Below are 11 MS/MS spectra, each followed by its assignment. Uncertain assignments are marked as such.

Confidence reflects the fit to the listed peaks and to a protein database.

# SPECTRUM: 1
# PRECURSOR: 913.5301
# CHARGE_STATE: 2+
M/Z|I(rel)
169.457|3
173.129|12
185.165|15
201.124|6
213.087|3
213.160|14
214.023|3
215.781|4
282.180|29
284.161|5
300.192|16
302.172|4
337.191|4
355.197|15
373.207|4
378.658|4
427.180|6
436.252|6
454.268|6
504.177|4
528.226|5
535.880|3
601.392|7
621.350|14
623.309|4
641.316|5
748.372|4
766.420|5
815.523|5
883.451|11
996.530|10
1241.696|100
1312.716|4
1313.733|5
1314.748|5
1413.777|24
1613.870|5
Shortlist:
  VLSITAPDVDTILEIVK - 0.90
Cleavages seen: 7 of 16
Observed mass: 1825.046 Da
Ions assigned:
1241.70: y11
282.18: b3-H2O
1413.78: y13
300.19: b3
185.17: a2
621.35: y11++
213.16: b2
173.13: int. LS-CO
601.39: y5
427.18: int. PDVD
201.12: int. LS
284.16: int. SIT-H2O
528.23: int. PDVDT
815.52: y7
641.32: int. PDVDTI
373.21: int. SITA
302.17: int. SIT
1312.72: y12
213.09: int. PD

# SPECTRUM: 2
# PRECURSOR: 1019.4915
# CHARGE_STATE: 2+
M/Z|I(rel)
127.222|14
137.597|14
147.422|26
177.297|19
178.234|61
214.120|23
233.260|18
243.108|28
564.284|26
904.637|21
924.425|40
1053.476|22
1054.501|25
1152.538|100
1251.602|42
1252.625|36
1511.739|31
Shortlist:
  VNQWTSAVVESC(cam)LGQMTK - 0.90
Cleavages seen: 6 of 17
Organism: Trichoplusia ni
Observed mass: 2036.968 Da
Ions assigned:
1152.54: y10
1251.60: y11
924.43: y8
243.11: int. NQ
564.28: y5
214.12: b2
1053.48: y9

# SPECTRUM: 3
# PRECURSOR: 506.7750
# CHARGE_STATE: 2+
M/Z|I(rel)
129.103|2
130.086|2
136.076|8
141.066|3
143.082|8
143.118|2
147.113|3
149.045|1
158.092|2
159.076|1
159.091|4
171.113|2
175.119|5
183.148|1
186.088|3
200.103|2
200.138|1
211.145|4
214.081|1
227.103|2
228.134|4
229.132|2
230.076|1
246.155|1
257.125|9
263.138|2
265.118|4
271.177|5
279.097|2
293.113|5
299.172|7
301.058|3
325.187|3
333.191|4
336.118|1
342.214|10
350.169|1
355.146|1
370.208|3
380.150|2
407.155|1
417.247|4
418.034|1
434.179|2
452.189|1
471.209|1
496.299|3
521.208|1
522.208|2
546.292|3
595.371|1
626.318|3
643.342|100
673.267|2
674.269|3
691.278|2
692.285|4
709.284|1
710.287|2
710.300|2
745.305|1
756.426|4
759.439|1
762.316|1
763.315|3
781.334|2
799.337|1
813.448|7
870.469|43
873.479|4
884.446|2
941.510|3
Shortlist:
  AAGGLPELER - 0.99
Cleavages seen: 8 of 9
Organism: Trichoplusia ni
Observed mass: 1011.535 Da
Ions assigned:
643.34: y5
870.47: y8
342.21: a5
257.13: b4
143.08: b2
299.17: int. AGGL
813.45: y7
175.12: y1
417.25: y3
211.15: int. LP
756.43: y6
228.13: int. GGL
325.19: int. GGLP
186.09: int. AGG
626.32: y5-NH3
941.51: y9
370.21: b5
546.29: y4
229.13: a4
171.11: int. GL
227.10: int. PE
143.12: int. GL-CO
200.10: b3
158.09: y1-NH3
183.15: int. LP-CO

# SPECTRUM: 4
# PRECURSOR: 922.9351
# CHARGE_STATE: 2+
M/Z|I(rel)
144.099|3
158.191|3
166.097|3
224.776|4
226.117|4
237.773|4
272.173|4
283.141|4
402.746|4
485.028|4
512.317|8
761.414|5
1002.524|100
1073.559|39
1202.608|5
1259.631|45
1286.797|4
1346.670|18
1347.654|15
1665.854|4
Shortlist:
  DTGPQSGEAPGSSTSLTPR - 0.90
Cleavages seen: 7 of 18
Observed mass: 1843.856 Da
Ions assigned:
1002.52: y10
1259.63: y13
1073.56: y11
1346.67: y14
1202.61: y12
761.41: y7
283.14: int. GPQ
272.17: y2

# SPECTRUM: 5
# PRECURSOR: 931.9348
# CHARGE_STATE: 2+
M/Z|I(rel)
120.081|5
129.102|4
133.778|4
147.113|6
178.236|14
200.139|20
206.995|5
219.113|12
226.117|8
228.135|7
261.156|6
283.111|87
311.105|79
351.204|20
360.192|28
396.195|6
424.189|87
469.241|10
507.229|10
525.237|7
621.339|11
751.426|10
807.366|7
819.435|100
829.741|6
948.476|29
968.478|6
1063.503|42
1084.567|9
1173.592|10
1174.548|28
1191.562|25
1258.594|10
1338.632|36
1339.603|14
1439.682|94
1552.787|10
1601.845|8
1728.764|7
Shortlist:
  M(ox)YITFQDEPTGNVGFK - 0.99
Cleavages seen: 10 of 15
Observed mass: 1861.855 Da
Ions assigned:
819.44: y8
1439.68: y13
424.19: b3
283.11: a2
311.11: b2
1063.50: y10
1338.63: y12
948.48: y9
360.19: b3-CH4SO
1191.56: y11
351.20: y3
621.34: y6
507.23: b4-H2O
469.24: int. PTGNV
525.24: b4
396.20: a3
147.11: y1
120.08: F immonium
129.10: y1-H2O

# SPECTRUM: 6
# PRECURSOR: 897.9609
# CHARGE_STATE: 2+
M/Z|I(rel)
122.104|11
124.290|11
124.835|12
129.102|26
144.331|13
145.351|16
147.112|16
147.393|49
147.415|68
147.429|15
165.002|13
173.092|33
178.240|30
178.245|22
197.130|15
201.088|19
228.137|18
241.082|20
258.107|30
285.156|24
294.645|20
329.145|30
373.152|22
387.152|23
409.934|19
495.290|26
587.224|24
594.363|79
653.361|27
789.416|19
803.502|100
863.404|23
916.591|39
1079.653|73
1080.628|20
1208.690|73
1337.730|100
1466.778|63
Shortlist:
  AEQEEEYISNTLLKK - 0.99
Cleavages seen: 8 of 14
Observed mass: 1793.907 Da
Ions assigned:
803.50: y7
1337.73: y11
1079.65: y9
1208.69: y10
1466.78: y12
916.59: y8
173.09: a2
258.11: int. EQ
329.15: b3
129.10: y1-H2O
587.22: b5
387.15: int. EQE
789.42: y13-NH3++
201.09: b2
147.11: y1

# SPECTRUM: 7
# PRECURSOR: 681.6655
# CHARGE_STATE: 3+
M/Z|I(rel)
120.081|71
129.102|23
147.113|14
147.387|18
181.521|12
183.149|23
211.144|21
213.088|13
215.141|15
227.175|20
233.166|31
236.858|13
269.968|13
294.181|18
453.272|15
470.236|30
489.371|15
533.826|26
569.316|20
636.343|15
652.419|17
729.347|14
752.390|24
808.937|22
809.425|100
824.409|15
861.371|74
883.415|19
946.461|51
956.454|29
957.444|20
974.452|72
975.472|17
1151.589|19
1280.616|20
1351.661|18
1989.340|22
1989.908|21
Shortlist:
  GGSERDTTGILM(ox)WSEIFK - 0.90
Cleavages seen: 6 of 17
Observed mass: 2041.975 Da
Ions assigned:
809.43: y6
861.37: b9
974.45: b10
120.08: F immonium
946.46: a10
956.45: y7
129.10: y1-H2O
294.18: y2
147.11: y1

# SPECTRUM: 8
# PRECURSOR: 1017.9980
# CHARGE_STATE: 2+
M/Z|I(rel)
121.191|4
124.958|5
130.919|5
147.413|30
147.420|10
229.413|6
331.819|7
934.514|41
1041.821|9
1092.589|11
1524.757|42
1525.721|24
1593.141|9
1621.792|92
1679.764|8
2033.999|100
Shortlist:
  EGVAGPPGYDGTPGSLGPPGPR - 0.60
Observed mass: 2033.981 Da
Ions assigned:
1621.79: y17
1524.76: y16
934.51: y10
1092.59: y12

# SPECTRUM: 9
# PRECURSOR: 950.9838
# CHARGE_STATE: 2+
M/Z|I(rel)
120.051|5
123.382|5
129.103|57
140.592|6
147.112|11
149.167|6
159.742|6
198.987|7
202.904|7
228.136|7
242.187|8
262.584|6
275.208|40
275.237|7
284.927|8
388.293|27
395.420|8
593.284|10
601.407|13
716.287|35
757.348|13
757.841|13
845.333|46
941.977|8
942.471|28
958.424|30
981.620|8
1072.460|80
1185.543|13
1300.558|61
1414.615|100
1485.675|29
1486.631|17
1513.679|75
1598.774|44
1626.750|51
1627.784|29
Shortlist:
  (ac)-ADRDTDELNIDNVIKK - 0.99
Cleavages seen: 10 of 15
Observed mass: 1899.953 Da
Ions assigned:
1414.62: b12
1072.46: b9
1513.68: b13
1300.56: b11
129.10: y1-H2O
1626.75: b14
845.33: b7
1598.77: a14
275.21: y2
716.29: b6
958.42: b8
942.47: p-NH3++
388.29: y3
601.41: y5
1185.54: b10
757.35: b13++
147.11: y1
593.28: b10++
941.98: p-H2O++
242.19: int. IK
228.14: int. LN

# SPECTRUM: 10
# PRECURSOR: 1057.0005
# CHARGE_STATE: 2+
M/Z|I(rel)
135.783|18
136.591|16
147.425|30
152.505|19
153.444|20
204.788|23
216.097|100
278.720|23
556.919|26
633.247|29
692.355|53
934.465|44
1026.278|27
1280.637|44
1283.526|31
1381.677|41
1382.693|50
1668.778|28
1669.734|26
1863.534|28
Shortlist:
  NTASADTATAQFEITESVEK - 0.90
Cleavages seen: 6 of 19
Observed mass: 2111.986 Da
Ions assigned:
216.10: b2
692.36: y6
1280.64: y11
934.47: y8
1381.68: y12
1668.78: y15

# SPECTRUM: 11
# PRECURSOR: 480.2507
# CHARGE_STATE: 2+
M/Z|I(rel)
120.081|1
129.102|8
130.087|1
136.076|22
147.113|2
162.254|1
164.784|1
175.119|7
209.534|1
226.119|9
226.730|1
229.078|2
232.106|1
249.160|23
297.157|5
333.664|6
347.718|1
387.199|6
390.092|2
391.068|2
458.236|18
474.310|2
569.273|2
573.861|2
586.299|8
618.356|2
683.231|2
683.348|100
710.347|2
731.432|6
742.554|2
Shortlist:
  YIPQAPDR - 0.99
Cleavages seen: 5 of 7
Observed mass: 958.487 Da
Ions assigned:
683.35: y6
249.16: a2
136.08: Y immonium
458.24: y4
226.12: int. PQ
586.30: y5
175.12: y1
333.66: y6-NH3++
387.20: y3
297.16: int. PQA
569.27: y5-NH3

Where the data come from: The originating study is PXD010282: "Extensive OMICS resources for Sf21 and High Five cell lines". Species listed for the study: Spodoptera frugiperda and Trichoplusia ni. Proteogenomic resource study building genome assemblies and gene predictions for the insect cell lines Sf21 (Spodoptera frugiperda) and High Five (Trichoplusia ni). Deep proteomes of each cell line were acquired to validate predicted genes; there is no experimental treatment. Enzyme: trypsin. Fragments with a clear isotope pattern were recalculated as singly charged ions.